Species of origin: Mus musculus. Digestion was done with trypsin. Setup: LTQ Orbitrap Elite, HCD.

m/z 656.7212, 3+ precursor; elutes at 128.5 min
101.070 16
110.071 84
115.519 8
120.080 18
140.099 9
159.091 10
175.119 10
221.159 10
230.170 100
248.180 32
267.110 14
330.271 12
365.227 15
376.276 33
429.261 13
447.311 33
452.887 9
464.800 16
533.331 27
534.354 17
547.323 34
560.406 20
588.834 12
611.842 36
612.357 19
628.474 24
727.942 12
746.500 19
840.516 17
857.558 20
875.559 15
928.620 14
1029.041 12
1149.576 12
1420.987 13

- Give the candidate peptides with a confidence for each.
  [TMT6plex]-TRLEQVHEWLAK[TMT6plex] (confidence 0.99)

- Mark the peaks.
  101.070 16 Imm-Q
110.071 84 Imm-H
115.519 8 ?
120.080 18 ?
140.099 9 ?
159.091 10 Imm-W
175.119 10 ?
221.159 10 ?
230.170 100 cleaved tag
248.180 32 ?
267.110 14 ?
330.271 12 ?
365.227 15 b4++
376.276 33 y1
429.261 13 b5++
447.311 33 y2
452.887 9 ?
464.800 16 ?
533.331 27 ?
534.354 17 ?
547.323 34 b7++
560.406 20 y3
588.834 12 ?
611.842 36 b8++
612.357 19 ?
628.474 24 ?
727.942 12 ?
746.500 19 y4
840.516 17 ?
857.558 20 ?
875.559 15 ?
928.620 14 ?
1029.041 12 ?
1149.576 12 ?
1420.987 13 ?

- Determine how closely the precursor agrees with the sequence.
  The calculated m/z comes out at 656.7192, for an error of +3.0 ppm.

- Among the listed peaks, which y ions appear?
  y1, y2, y3 and y4.

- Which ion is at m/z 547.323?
  Assignment for m/z 547.323: b7++, i.e. the first 7 residues (TRLEQVH), charge 2+.